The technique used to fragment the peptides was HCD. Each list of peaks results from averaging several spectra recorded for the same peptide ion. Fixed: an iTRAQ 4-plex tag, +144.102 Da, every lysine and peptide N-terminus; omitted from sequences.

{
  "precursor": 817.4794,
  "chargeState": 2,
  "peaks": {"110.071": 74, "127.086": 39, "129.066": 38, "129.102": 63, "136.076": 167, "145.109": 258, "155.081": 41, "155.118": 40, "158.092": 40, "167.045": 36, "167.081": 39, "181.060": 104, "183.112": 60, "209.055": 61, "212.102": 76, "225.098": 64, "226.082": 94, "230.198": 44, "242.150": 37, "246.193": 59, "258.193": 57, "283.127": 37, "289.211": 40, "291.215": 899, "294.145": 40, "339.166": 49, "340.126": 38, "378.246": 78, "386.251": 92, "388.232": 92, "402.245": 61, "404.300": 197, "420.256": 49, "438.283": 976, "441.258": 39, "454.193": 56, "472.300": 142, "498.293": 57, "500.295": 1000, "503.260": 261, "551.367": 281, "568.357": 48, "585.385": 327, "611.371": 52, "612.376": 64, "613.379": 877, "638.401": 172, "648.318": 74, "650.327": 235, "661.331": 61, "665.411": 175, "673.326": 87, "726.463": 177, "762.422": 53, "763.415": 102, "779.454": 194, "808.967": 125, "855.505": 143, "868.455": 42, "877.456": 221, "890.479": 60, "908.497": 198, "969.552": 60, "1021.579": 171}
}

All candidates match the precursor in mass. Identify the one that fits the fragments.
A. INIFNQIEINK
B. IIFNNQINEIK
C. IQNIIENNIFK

C
b and y ions matched in the spectrum: 2 for A, 3 for B and 14 for C.

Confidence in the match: firm
Fragment assignments: 291.215 = y1, 438.283 = y2, 551.367 = y3, 665.411 = y4, 779.454 = y5, 908.497 = y6, 1021.579 = y7, 258.193 = b1, 386.251 = b2, 500.295 = b3, 613.379 = b4, 726.463 = b5, 855.505 = b6, 969.552 = b7, 762.422 = y5-NH3, 890.479 = y6-H2O, 230.198 = a1, 472.300 = a3, 585.385 = a4, 808.967 = parent-NH3²⁺, 145.109 = tag ion